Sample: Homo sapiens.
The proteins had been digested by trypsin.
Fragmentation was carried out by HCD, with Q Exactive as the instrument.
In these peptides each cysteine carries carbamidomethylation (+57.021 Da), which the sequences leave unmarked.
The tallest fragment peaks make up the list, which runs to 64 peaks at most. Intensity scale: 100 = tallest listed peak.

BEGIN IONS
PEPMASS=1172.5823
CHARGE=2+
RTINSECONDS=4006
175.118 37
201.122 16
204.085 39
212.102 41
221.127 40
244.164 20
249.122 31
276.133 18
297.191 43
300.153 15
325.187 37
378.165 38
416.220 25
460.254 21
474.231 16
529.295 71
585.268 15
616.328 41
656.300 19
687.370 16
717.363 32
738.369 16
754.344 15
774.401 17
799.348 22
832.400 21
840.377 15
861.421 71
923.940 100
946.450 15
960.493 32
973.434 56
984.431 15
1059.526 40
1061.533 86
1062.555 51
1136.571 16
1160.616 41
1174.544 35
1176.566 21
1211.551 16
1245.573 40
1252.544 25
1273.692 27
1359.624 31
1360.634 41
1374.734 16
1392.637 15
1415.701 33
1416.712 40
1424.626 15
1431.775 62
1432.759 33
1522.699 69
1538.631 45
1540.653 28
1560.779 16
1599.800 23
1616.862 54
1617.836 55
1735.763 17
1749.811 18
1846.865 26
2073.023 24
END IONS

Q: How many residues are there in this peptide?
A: 20 residues in total.

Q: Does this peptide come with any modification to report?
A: The answer is no.

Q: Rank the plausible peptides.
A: DRIIPGGIYNADLNDEWVQR (confidence 0.99)

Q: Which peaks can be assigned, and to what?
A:
175.118	y1 +R
717.363	y5
832.400	y6 +D
946.450	y7 +N
1059.526	y8 +L
1174.544	y9 +D
1245.573	y10 +A
1359.624	y11 +N
1522.699	y12 +Y
1749.811	y15 +GGI
1846.865	y16 +P
923.940	y16^2
2073.023	y18 +II
212.102	internal PGG
300.153	internal ADL
325.187	internal IPGG
1360.634	y11 M+1

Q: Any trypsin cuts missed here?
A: The chain stayed uncut after R2, which makes 1.

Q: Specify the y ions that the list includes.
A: y1, y5, y6, y7, y8, y9, y10, y11, y12, y15, y16 and y18.